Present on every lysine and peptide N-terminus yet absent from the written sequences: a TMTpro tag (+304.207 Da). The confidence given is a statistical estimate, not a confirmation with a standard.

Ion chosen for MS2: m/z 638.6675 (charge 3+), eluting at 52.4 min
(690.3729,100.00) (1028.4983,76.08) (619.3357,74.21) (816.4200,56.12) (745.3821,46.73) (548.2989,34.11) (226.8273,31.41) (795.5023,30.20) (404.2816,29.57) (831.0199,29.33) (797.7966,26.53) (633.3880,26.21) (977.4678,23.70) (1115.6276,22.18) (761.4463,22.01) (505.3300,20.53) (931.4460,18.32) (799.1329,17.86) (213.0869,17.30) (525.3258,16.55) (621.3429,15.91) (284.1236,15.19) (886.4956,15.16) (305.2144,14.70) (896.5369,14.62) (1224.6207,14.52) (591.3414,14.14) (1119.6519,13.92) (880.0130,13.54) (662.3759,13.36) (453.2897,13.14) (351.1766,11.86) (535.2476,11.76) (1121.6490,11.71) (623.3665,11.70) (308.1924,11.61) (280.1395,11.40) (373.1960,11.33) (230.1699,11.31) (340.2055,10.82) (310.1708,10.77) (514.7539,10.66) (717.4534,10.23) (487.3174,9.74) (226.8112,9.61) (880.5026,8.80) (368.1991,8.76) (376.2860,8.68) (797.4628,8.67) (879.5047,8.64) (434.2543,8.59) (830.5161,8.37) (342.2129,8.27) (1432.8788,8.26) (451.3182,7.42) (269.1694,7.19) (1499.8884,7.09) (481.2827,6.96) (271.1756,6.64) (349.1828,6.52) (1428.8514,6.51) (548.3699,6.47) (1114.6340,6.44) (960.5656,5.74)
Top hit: ENAAPVPDAPLGESSR
Estimated confidence: 0.99
Mods: only the fixed ones
Share of listed intensity explained: 48%
Cleavages seen: 10 of 15
Source protein: Uncharacterized protein (Bd0882, Q6MPH2)
Location: 12-27
Protein's organism: Bdellovibrio bacteriovorus
Neutral mass: 1912.981 Da
Order not shown by the fragments: P5-V6, P10-L11, G12-E13, S14-R16
Marked peaks: b4 at 690.3729, y10 at 1028.4983, b3 at 619.3357, y8 at 816.4200, y7 at 745.3821, b2 at 548.2989, y9 at 931.4460, PD internal at 213.0869, PDA internal at 284.1236, b6 at 886.4956, whole tag at 305.2144, y12 at 1224.6207, a3 at 591.3414, a4 at 662.3759, y5 at 535.2476, y7^2+ at 373.1960, y10^2+ at 514.7539, b1 at 434.2543, y3 at 349.1828

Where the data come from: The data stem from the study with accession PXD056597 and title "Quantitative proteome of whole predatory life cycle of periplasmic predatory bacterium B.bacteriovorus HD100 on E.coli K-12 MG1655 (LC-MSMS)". Taxon: Bdellovibrio bacteriovorus HD100. Recorded for this sample: strain: HD100 and K-12 MG1655; material: cell pellet; genotype: wild type; medium: Ca/HEPES buffer. Enzyme: trypsin. What were the spectra measured on? Orbitrap Fusion Lumos.